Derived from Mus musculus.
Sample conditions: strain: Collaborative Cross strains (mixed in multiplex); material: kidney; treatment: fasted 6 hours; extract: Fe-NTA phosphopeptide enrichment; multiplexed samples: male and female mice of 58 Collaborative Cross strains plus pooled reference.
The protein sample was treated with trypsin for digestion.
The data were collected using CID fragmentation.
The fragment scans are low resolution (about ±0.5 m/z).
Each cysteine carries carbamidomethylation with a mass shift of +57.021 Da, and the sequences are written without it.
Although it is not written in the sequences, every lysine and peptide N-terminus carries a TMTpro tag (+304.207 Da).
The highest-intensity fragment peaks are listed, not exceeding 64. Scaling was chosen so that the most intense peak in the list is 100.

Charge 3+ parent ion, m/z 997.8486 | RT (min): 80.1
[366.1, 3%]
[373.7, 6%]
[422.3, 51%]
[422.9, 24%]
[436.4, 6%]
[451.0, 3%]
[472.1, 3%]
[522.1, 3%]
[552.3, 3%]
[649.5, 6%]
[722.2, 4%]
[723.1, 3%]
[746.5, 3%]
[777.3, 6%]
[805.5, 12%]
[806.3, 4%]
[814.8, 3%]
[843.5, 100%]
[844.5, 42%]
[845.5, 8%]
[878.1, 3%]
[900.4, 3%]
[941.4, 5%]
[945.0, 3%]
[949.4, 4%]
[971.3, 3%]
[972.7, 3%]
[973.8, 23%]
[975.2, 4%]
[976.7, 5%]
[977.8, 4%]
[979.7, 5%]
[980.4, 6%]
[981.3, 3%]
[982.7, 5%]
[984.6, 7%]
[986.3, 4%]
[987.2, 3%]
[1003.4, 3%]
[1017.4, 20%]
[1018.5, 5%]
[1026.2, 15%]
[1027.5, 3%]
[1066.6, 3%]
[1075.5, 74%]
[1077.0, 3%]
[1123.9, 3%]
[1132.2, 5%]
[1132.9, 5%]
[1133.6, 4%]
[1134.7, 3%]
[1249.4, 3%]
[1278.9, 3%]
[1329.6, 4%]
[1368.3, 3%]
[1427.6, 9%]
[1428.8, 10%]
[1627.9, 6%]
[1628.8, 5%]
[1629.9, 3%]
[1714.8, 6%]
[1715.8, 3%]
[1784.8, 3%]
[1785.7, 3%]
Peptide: MPDEPEEPVVTVSS(+79.97)PAVPPPTK (0.90); MPDEPEEPVVTVS(+79.97)SPAVPPPTK (0.05)
Elemental formula: C118[13C]14H214N25[15N]4O44PS; Monoisotopic mass: 2990.5209 Da; Mass error: +1.0 ppm; Bonds covered: 11 of 21; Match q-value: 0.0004; Protein's organism: Mus musculus; Order not shown by the fragments: P2-E4, P5-E6, E7-V10, T11-V12, S14-A16, T21-K22
Marked peaks (best match): y2 552.3, y3 649.5, y4 746.5, y4²⁺ 373.7, y5 843.5, y5²⁺ 422.3, y6²⁺ 472.1, y21²⁺ 1278.9, b1 436.4, b4 777.3, b6 1003.4, b10 1427.6, b12 1627.9, b13 1714.8, b12-H2O²⁺ 805.5, b16-H3PO4²⁺ 976.7, b17-H3PO4²⁺ 1026.2, y5 iso1 844.5, b10 iso1 1428.8, b12 iso1 1628.8, b13 iso1 1715.8